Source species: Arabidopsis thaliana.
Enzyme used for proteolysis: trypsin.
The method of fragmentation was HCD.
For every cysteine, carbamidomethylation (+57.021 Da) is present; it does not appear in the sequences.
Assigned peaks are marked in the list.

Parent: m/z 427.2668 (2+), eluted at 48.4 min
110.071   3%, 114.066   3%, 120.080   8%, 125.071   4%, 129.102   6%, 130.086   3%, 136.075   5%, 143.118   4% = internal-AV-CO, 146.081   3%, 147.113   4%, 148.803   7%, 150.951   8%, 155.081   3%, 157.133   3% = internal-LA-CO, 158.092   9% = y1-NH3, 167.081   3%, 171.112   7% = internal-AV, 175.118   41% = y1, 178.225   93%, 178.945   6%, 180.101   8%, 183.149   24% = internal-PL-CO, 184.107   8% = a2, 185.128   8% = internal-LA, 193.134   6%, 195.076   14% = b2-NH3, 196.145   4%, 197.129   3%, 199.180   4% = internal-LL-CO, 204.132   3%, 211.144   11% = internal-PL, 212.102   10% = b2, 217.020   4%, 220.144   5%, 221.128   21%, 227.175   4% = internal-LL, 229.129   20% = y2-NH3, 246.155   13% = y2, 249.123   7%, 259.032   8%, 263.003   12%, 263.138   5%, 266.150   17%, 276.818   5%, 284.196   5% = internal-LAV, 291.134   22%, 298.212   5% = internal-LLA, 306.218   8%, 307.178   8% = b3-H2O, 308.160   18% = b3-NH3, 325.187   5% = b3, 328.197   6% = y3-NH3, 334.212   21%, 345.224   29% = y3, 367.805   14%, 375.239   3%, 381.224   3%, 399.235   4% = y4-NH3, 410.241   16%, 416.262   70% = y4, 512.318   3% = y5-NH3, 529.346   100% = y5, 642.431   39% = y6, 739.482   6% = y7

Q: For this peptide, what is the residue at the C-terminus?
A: Residue: arginine (R).

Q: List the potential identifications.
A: {"NPLLAVAR": "99%"}

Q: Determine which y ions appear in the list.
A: y1, y2, y3, y4, y5, y6 and y7.

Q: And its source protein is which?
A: Transducin/WD40 repeat-like superfamily protein (At1g29320, A0A1P8AW47), residues 65 to 72; the same sequence is also encoded elsewhere (other genes: 1).

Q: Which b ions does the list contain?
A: b2 and b3.

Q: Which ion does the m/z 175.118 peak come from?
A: Peak m/z 175.118 -> y1: the last residue (R), charge 1+.